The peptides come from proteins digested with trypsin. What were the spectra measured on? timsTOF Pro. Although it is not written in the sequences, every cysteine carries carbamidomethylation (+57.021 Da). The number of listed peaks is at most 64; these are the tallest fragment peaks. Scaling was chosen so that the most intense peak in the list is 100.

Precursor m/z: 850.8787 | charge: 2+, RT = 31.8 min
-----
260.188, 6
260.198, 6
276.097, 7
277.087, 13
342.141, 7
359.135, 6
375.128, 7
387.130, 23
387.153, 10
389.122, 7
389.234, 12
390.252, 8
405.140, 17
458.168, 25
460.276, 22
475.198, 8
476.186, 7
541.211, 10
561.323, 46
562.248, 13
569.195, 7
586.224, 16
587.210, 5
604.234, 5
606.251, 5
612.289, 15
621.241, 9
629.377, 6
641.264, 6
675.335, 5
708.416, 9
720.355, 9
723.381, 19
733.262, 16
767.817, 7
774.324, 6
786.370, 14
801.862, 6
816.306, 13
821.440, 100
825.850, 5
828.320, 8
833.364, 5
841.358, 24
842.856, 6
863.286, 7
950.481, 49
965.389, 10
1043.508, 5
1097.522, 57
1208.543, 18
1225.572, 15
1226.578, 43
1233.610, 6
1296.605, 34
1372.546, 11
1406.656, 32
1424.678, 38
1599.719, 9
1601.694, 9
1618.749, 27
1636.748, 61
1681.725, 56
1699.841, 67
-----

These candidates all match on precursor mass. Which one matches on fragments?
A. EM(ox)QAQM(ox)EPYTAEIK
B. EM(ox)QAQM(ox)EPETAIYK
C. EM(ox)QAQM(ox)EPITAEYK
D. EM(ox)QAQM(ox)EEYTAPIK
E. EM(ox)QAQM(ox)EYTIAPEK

The answer is A.

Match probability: 99%
Annotation: 821.440 -> y7, 1097.522 -> y9, 950.481 -> y8, 561.323 -> y5, 1424.678 -> y12, 1296.605 -> y11, 1406.656 -> y12-H2O, 458.168 -> b4-H2O, 387.130 -> b3-H2O, 460.276 -> y4, 1208.543 -> y10-NH3, 405.140 -> b3, 586.224 -> b5-H2O, 733.262 -> b6-H2O, 1225.572 -> y10, 786.370 -> y13^2, 562.248 -> int(PYTAE), 277.087 -> b2, 389.234 -> y3, 475.198 -> int(M(ox)QAQ), 863.286 -> b7-NH3, 476.186 -> b4, 260.198 -> y2, 675.335 -> int(PYTAEI), 604.234 -> b5, 587.210 -> b5-NH3